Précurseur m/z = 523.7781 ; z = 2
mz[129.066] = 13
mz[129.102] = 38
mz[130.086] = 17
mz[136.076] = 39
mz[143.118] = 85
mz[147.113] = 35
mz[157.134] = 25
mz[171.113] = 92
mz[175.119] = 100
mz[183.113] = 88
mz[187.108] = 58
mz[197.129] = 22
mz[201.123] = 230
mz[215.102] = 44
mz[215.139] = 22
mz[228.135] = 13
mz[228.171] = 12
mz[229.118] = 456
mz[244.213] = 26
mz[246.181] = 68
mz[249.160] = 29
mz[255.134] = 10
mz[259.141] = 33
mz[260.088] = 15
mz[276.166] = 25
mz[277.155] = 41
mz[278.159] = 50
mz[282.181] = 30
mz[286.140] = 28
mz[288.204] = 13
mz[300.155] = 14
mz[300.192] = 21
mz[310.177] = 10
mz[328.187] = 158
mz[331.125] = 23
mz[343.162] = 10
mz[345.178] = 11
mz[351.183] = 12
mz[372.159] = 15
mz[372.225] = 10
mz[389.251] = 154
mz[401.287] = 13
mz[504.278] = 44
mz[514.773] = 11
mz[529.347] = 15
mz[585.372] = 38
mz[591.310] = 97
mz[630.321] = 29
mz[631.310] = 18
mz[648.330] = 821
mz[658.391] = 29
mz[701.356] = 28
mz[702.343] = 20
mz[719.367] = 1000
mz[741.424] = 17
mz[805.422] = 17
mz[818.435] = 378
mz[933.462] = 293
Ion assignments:
- 719.367: y7
- 648.330: y6
- 229.118: b2
- 818.435: y8
- 933.462: y9
- 201.123: a2
- 328.187: b3
- 389.251: y3
- 175.119: y1
- 591.310: y5
- 171.113: internal VA
- 143.118: internal VA-28
- 187.108: internal DV-28
- 504.278: y4
- 215.102: internal DV
- 259.141: y2-17
- 630.321: y6-18
- 701.356: y7-18
- 286.140: internal DVA
- 276.166: y2
- 331.125: internal AGSD
- 197.129: internal IT-18
- 215.139: internal IT
- 300.192: a3
- 702.343: y7-17
- 631.310: y6-17
- 260.088: internal GSD
- 129.066: internal AG
- 228.135: internal VAG
- 351.183: y7-18^2+
- 514.773: p-18^2+
- 372.225: y3-17
- 310.177: b3-18
- 343.162: internal DVAG
Peptide call: LDVAGSDITR - 99%
Molecular formula: C43H75N13O17
Error: +1.2 ppm
Bonds covered: 9 of 9
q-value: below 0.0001
Source protein: Actin-related protein 2 (EHI_111050, C4M5I6)
Residues: 175-184
Measured neutral mass: 1045.542 Da

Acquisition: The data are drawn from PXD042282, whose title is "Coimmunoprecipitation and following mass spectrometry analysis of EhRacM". The sample derives from Entamoeba histolytica HM-1:IMSS. The sample: strain: HM-1:IMSS; material: trophozoites; genotype: HA-EhRacM overexpression; treatment: DSP crosslinking; medium: BIS medium; extract: anti-HA co-immunoprecipitation eluate. The sample was digested using trypsin. The mass spectrometer was Orbitrap Fusion Lumos.